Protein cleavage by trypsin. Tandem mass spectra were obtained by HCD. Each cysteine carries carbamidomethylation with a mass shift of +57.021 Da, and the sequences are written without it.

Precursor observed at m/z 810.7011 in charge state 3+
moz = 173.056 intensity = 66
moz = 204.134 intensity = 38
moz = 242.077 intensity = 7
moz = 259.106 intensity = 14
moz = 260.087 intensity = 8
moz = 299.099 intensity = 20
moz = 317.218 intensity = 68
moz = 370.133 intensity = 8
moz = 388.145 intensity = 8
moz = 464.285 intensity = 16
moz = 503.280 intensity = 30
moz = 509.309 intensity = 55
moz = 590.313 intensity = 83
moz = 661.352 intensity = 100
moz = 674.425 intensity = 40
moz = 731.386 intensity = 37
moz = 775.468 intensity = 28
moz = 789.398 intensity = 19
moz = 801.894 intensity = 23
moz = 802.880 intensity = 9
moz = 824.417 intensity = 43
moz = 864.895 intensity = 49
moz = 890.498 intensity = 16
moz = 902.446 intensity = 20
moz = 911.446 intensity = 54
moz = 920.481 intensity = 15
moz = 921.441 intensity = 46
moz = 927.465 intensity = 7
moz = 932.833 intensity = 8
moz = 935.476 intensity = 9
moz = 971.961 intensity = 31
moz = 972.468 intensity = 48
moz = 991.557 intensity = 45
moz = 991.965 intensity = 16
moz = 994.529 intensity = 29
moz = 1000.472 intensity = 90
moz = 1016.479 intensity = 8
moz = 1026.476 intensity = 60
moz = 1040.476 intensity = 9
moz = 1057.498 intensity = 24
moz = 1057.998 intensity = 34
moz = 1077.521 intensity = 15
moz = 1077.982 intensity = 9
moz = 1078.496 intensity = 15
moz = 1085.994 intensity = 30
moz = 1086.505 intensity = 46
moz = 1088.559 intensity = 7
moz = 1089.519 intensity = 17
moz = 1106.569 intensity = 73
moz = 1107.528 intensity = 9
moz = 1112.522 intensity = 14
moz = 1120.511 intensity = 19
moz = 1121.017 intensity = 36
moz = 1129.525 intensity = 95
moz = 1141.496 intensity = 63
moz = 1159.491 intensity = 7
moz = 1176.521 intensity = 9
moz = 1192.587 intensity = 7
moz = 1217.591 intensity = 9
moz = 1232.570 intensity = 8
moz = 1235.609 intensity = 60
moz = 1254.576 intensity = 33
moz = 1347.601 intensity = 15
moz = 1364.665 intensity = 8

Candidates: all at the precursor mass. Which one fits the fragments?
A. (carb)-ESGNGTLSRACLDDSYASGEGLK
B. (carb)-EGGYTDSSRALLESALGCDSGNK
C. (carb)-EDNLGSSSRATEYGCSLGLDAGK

(carb)-ESGNGTLSRACLDDSYASGEGLK (A). The counts of b and y ions that match are 20 for A, 2 for B and 4 for C.

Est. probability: 0.99
Ions assigned:
b1: 173.056
b2-H2O: 242.077
SGN internal: 259.106
b2: 260.087
b3-H2O: 299.099
y3: 317.218
y5: 503.280
y6: 590.313
y7: 661.352
y8: 824.417
y16^2: 864.895
y9: 911.446
y17^2: 921.441
y18^2: 971.961
y18^2 M+1: 972.468
y19-NH3^2: 991.965
y19^2: 1000.472
b10: 1016.479
y10: 1026.476
y20^2: 1057.498
y20^2 M+1: 1057.998
y21^2: 1085.994
y21^2 M+1: 1086.505
y22-H2O^2: 1120.511
y22-NH3^2: 1121.017
y22^2: 1129.525
y11: 1141.496
b11-NH3: 1159.491
b11: 1176.521
y12: 1254.576